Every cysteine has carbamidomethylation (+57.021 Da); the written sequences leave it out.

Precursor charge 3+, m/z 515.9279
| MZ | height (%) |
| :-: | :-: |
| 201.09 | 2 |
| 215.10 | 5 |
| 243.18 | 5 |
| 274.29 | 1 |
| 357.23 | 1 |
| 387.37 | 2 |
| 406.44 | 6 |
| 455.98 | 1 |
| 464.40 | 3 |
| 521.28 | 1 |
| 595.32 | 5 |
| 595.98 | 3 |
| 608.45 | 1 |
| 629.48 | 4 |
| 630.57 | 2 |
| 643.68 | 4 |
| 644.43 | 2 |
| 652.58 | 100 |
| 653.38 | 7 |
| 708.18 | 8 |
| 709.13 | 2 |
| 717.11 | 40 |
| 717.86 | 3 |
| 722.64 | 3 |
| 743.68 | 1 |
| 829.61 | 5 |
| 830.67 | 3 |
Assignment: IENFDRYSFLNK
Est. probability: 99%
Other candidates: none close
Chemical formula: C71H104N18O21
Precursor error: -0.3 ppm
Backbone bonds with an ion: 4 of 11
Protein match: YhcH/YjgK/YiaL family protein (mhp136, Q601R5)
Organism: Mesomycoplasma hyopneumoniae
Observed mass: 1544.762 Da
Residues whose order the peaks leave open: F4-D5, R6-K12
Labelled peaks: a2 at 215.10, y7^2 at 464.40, y9^2 at 595.32, y10^2 at 652.58, y11^2 at 717.11

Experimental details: Organisms in this study: Mesomycoplasma hyopneumoniae 232 and Mycoplasma feriruminatoris. Experimental condition: strain: 232; material: cells; medium: Hayflick medium without glucose with 0.5% sodium pyruvate; time: 48 h growth. Protease for the digest: trypsin. Spectra were acquired by CID fragmentation; the instrument was LTQ Orbitrap Velos. Fragments were measured at unit resolution, so match them within 0.5 m/z.